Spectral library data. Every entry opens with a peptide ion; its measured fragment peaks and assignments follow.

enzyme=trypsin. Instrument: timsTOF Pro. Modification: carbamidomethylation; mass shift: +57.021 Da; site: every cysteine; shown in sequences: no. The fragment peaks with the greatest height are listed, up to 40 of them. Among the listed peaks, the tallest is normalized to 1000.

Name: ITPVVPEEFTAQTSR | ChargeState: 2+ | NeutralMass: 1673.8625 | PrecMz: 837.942
Peak	MZ	Intensity	annotation
1	197.132	12	b2-H2O
2	296.197	93	int PVV
3	298.177	17	int TPV
4	312.192	11	b3
5	368.156	17
6	383.263	27	a4
7	397.243	39	int TPVV
8	409.282	23
9	411.260	84	b4
10	415.273	13
11	467.219	13
12	492.317	39	b5-H2O
13	510.329	109	b5
14	563.294	12
15	663.344	27	y6
16	669.691	12
17	678.319	14
18	806.269	10
19	808.262	11
20	810.414	46	y7
21	939.448	35	y8
22	1014.536	12
23	1068.492	19	y9
24	1070.502	12
25	1124.537	11
26	1149.526	12
27	1165.548	1000	y10
28	1191.519	34
29	1264.616	224	y11
30	1264.652	15
31	1460.736	427	y13
32	1561.775	43	y14
33	1630.523	35
34	1656.854	25
35	2334.579	10
Probability correct: 99%